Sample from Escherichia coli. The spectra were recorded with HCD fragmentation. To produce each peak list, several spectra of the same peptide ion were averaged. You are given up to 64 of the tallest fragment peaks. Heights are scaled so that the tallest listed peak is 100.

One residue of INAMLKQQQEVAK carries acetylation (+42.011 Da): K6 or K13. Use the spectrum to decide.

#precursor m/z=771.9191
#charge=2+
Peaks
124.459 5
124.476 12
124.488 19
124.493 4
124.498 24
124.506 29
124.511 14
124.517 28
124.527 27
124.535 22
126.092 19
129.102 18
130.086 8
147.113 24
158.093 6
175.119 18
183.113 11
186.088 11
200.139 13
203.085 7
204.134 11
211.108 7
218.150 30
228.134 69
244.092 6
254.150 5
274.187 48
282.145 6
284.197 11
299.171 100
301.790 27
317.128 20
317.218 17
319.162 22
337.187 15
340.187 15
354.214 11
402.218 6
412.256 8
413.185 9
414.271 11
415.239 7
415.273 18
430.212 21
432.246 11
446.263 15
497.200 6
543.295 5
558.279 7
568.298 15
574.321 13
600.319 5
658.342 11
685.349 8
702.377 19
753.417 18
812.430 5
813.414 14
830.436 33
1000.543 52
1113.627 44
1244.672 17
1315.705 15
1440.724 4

The peptide is INAMLK(ac)QQQEVAK; the site is K6. There is a fit between y1 at 147.113, y2 at 218.150 and y7 at 830.436 and K6, and none between y1 at 147.113, y2 at 218.150 and y7 at 830.436 and K13.

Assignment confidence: 99%
Fragment matches: 147.11 -> y1 | 218.15 -> y2 | 317.22 -> y3 | 446.26 -> y4 | 574.32 -> y5 | 702.38 -> y6 | 830.44 -> y7 | 1000.54 -> y8 | 1113.63 -> y9 | 1244.67 -> y10 | 1315.71 -> y11 | 228.13 -> b2 | 299.17 -> b3 | 430.21 -> b4 | 543.30 -> b5 | 129.10 -> y1-H2O | 130.09 -> y1-NH3 | 685.35 -> y6-NH3 | 812.43 -> y7-H2O | 813.41 -> y7-NH3 | 211.11 -> b2-NH3 | 282.15 -> b3-NH3 | 413.19 -> b4-NH3 | 200.14 -> a2 | 402.22 -> a4 | 158.09 -> internal NA-CO | 186.09 -> internal NA | 203.09 -> internal AM | 284.20 -> internal LK(ac) | 317.13 -> internal NAM | 412.26 -> internal LK(ac)Q | 415.24 -> internal MLK(ac) | 126.09 -> K(ac)-NH3 immonium